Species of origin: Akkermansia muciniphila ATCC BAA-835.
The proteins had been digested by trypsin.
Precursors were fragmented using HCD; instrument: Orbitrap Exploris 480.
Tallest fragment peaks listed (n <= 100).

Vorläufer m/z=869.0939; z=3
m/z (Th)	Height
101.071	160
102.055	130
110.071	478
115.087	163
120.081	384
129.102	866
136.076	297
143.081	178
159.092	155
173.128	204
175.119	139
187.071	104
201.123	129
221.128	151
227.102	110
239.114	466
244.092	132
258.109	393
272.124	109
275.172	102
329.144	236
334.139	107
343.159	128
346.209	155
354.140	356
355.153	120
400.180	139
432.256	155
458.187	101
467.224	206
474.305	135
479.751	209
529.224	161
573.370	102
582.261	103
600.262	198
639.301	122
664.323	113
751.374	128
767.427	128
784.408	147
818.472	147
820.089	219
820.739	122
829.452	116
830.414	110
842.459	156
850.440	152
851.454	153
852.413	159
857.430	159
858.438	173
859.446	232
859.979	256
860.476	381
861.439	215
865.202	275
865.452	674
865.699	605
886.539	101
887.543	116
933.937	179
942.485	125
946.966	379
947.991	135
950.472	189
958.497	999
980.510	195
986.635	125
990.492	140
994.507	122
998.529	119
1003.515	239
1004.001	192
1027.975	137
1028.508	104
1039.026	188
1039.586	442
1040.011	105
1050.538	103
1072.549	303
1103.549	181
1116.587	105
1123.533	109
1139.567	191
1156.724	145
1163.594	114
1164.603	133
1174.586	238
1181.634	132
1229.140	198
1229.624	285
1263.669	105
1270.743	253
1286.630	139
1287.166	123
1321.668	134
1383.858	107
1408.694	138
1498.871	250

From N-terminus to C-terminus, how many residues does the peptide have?
The peptide is 26 residues long.

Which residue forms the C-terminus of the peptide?
K, that is, lysine.

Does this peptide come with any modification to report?
The answer is no.

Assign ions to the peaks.
y(3) +ERK = 432.256, y(8) = 861.439, y(9) +P = 958.497, y(9)²⁺ = 479.751, y(11) +CI = 1174.586, y(12) +F = 1321.668, y(13) +S = 1408.694, y(18)²⁺ = 946.966, y(19)²⁺ +I = 1003.515, y(20)²⁺ +A = 1039.026, y(21)²⁺ +E = 1103.549, b(2) +AA = 143.081, b(3) +D = 258.109, b(4) +A = 329.144, b(5) +A = 400.180, b(6) +E = 529.224, b(7) +A = 600.262, y(1)-H2O = 129.102, y(19)-H2O²⁺ = 994.507, b(7)-H2O = 582.261, a(2) = 115.087, internal-GEG = 244.092, internal-AAE = 272.124, internal-AAEA = 343.159, Imm-Q = 101.071, Imm-E = 102.055, Imm-F = 120.081

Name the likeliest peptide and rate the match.
AADAAEAIGEGLQSFCIPGSVADERK, probability 0.99
Looks chimeric with: THDINGLVEAIVKAAGK [z=2] - b(2) = 239.114, y(3) = 275.172, y(4) = 346.209, b(3) = 354.140, b(4) = 467.224, y(5) = 474.305, y(6) = 573.370, b(7) = 751.374, b(8) = 850.440, y(9) = 886.539